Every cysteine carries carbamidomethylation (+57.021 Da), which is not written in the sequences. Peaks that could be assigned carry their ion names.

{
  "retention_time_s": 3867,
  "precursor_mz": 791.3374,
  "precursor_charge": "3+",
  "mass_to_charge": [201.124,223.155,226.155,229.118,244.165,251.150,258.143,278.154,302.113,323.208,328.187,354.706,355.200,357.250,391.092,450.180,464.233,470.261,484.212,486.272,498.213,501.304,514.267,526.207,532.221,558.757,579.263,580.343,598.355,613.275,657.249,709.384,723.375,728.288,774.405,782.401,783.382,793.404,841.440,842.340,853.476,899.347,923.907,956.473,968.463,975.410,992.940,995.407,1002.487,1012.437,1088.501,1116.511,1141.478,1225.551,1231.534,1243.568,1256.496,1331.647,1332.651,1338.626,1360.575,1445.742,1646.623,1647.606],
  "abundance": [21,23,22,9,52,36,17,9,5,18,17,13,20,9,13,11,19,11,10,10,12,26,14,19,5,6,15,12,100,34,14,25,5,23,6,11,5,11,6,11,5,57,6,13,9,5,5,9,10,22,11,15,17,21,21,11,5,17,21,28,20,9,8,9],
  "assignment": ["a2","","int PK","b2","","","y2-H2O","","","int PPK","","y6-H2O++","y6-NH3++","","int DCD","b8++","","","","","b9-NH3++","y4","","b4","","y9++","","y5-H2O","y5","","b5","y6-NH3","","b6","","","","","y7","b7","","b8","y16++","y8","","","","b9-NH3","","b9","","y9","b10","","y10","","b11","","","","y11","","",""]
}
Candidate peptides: {"DLCHMANGIEDCDDQPPKEK": "very strong, 99%"}
Monoisotopic mass: 2370.9879 Da
Explained intensity: 55%
Source protein: Inhibitor of growth protein 2 (ING2, Q9H160)
Position in protein: 162-181
Organism: Homo sapiens
Probable second peptide in the scan: HLDTLTEHYDIPK, charge 2, m/z 791.40; its peaks: y2 244.165, b2 251.150, y3 357.250, y8 1002.487, b10 1225.551, y11 1331.647

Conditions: Organism: Homo sapiens. Experimental condition: strain: LoVo. Protease for the digest: trypsin. The experiment used HCD for fragmentation.